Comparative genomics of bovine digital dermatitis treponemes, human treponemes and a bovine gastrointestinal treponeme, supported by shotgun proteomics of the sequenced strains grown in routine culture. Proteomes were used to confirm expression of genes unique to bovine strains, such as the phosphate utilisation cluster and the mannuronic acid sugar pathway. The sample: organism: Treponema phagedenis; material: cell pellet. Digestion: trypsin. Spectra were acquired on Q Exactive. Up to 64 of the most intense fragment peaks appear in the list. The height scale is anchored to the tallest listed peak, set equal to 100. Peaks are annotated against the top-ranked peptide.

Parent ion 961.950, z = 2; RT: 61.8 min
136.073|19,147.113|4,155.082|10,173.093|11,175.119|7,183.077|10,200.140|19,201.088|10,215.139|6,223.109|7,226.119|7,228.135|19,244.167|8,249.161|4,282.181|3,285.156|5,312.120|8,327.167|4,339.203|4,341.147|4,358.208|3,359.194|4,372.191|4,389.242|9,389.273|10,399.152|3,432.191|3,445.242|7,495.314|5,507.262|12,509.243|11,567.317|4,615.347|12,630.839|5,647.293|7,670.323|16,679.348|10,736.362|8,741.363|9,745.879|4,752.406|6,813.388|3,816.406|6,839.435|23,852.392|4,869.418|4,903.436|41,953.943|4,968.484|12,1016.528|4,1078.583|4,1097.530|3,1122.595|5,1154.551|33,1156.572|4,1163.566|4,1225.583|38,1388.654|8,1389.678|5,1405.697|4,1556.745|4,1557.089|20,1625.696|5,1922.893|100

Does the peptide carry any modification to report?
Nope.

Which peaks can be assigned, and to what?
y1 at 147.113 | y4 at 507.262 | y5 at 670.323 | y6 at 741.363 | y7 at 869.418 | y8 at 968.484 | y9 at 1097.530 | y10 at 1154.551 | y11 at 1225.583 | y12 at 1388.654 | b2 at 228.135 | b3 at 285.156 | b4 at 372.191 | y3-H2O at 358.208 | y3-NH3 at 359.194 | y7-NH3 at 852.392 | a2 at 200.140 | precursor at 1922.893 | imm. Y at 136.073

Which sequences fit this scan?
NLGSYYAGEVQAYMQTK
Confidence: firm
Other contenders: -

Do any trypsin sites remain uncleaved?
No.

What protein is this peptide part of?
HAMP domain protein (FUT82_14130, A0A0B7GU61, Treponema phagedenis), residues 44 to 60.

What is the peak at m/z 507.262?
At m/z 507.262 the ion is y4, which denotes the last 4 residues (MQTK), charge 1+.

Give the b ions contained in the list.
b2, b3 and b4.